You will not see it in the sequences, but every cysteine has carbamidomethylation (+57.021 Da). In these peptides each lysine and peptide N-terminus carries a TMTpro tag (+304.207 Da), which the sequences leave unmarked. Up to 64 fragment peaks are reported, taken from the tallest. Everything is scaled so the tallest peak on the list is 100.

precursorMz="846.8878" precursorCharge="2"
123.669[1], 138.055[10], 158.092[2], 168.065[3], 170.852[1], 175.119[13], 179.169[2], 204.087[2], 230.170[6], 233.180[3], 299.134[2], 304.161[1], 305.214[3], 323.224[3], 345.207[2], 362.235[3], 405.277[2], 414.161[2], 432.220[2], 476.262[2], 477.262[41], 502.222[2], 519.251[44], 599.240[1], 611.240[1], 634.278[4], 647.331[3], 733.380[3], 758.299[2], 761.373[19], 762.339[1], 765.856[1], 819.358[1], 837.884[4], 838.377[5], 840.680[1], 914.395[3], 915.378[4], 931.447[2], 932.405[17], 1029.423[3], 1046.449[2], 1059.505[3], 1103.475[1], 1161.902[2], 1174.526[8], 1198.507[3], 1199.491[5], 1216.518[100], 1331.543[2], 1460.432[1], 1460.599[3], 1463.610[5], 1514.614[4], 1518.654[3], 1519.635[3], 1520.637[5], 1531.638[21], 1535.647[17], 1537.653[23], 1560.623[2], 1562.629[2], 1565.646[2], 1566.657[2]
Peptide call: GDP(+15.99)GNP(+15.99)GQDSQER
Probability: 0.90
Modifications: oxidation on P3 and oxidation on P6
Calculated mass: 1691.7672 Da
Intensity explained: 70%
Backbone bonds with an ion: 12 of 12
Source protein: Collagen alpha-3(VI) chain (COL6A3, P12111)
Location: 2155-2167
Species: Homo sapiens
Measured neutral mass: 1691.761 Da
Residues whose order the peaks leave open: none
Peak labels:
123.669[1] none, 138.055[10] none, 158.092[2] y1-NH3, 168.065[3] none, 170.852[1] none, 175.119[13] y1, 179.169[2] none, 204.087[2] none, 230.170[6] none, 233.180[3] none, 299.134[2] int(P(+15.99)GQ), 304.161[1] y2, 305.214[3] cleaved tag, 323.224[3] none, 345.207[2] none, 362.235[3] b1, 405.277[2] none, 414.161[2] int(P(+15.99)GQD), 432.220[2] y3, 476.262[2] none, 477.262[41] b2, 502.222[2] y4-NH3, 519.251[44] y4, 599.240[1] none, 611.240[1] none, 634.278[4] y5, 647.331[3] b4, 733.380[3] a5, 758.299[2] none, 761.373[19] b5, 762.339[1] y6, 765.856[1] none, 819.358[1] y7, 837.884[4] parent-H2O^2, 838.377[5] parent-NH3^2, 840.680[1] none, 914.395[3] y8-H2O, 915.378[4] y8-NH3, 931.447[2] b7, 932.405[17] y8, 1029.423[3] y9-NH3, 1046.449[2] y9, 1059.505[3] b8, 1103.475[1] y10, 1161.902[2] none, 1174.526[8] b9, 1198.507[3] y11-H2O, 1199.491[5] y11-NH3, 1216.518[100] y11, 1331.543[2] y12, 1460.432[1] none, 1460.599[3] none, 1463.610[5] none, 1514.614[4] none, 1518.654[3] b12, 1519.635[3] none, 1520.637[5] none, 1531.638[21] none, 1535.647[17] none, 1537.653[23] none, 1560.623[2] none, 1562.629[2] none, 1565.646[2] none, 1566.657[2] none

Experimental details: Taxonomy: Homo sapiens. The proteins were cleaved with trypsin. Spectra were recorded on Orbitrap Exploris 480 using HCD fragmentation.